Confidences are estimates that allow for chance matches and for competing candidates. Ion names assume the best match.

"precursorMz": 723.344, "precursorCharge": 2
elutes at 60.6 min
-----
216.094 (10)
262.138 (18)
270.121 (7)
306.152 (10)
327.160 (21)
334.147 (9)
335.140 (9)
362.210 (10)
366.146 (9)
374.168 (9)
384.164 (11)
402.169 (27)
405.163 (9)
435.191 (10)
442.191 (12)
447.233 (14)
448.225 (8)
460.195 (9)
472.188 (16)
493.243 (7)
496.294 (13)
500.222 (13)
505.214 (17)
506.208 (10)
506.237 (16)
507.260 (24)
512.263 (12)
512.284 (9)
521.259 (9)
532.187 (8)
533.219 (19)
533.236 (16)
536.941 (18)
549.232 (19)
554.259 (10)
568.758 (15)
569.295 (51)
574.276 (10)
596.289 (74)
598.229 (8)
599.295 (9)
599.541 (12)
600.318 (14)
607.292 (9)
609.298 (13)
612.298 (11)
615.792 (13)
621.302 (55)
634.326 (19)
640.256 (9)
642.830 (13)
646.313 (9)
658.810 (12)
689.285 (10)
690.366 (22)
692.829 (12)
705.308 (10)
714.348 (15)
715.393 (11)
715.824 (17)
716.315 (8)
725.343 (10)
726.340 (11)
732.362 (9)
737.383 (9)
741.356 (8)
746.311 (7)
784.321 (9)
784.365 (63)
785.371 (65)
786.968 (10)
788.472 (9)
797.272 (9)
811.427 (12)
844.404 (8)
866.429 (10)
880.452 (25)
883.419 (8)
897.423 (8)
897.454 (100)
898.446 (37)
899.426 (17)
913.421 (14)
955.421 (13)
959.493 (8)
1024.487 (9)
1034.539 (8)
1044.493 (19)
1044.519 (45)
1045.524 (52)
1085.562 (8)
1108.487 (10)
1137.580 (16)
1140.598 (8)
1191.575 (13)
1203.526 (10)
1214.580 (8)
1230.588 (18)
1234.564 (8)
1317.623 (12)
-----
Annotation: 507.26 y4, 621.30 y5 +N, 784.37 y6 +Y, 897.45 y7 +L, 1044.52 y8 +F, 1230.59 y9 +W, 615.79 y9^2, 216.09 b2 +NT, 402.17 b3 +W, 549.23 b4 +F, 607.29 y9-NH3^2, 384.16 b3-H2O, 447.23 int WFL, 1045.52 y8+i
Call: NTWFLYNFGQR (0.99)
Mods: none
Molecular formula: C69H92N18O17
Backbone bonds with an ion: 6 of 10
Precursor neutral mass: 1444.673 Da
Order not fixed by the main ion series: N1-T2, F8-R11

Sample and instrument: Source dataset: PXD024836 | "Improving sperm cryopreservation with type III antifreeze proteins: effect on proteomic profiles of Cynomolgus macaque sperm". Conditions of this sample: organism: Macaca fascicularis; material: sperm. Enzyme: trypsin. Acquisition was done on timsTOF Pro.